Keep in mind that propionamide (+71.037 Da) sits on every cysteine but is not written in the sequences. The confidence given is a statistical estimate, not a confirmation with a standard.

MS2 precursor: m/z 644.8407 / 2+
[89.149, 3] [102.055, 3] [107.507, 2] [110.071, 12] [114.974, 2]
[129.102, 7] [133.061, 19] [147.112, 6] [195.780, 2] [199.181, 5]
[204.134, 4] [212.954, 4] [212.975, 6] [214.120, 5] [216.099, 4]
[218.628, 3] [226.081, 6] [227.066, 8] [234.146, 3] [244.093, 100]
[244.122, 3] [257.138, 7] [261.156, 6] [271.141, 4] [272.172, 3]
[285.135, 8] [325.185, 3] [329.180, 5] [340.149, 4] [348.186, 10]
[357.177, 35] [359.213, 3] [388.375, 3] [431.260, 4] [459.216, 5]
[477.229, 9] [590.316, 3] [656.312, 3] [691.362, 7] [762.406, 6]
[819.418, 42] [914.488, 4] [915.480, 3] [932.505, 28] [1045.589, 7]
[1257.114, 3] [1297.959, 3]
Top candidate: DQILGATIENSK, 99%
Mods: none | Chemical formula: C54H93N15O21 | Calculated mass: 1287.6670 Da | Error: -0.2 ppm | Intensity explained: 72% | Cleavages seen: 10 of 11 | Protein's organism: Bos taurus | Neutral mass: 1287.667 Da
Peak identities: y1 = 147.112 | y2 = 234.146 | y3 = 348.186 | y4 = 477.229 | y5 = 590.316 | y6 = 691.362 | y7 = 762.406 | y8 = 819.418 | y9 = 932.505 | y10 = 1045.589 | b2 = 244.093 | b3 = 357.177 | y1-H2O = 129.102 | y4-H2O = 459.216 | y9-H2O = 914.488 | y9-NH3 = 915.480 | b2-H2O = 226.081 | b2-NH3 = 227.066 | b3-NH3 = 340.149 | a2 = 216.099 | a3 = 329.180 | immonium E = 102.055

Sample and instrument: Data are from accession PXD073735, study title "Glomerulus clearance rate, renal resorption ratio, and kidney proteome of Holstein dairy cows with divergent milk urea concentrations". The sample material stems from Bos taurus. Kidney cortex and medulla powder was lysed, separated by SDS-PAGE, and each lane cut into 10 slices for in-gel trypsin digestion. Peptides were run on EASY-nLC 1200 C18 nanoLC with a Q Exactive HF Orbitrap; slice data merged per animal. Sample conditions: strain: German Holstein; material: kidney cortex and medulla; medium: total mixed ration, 15% crude protein. The proteins had been digested by trypsin. Instrument for these spectra: Q Exactive HF.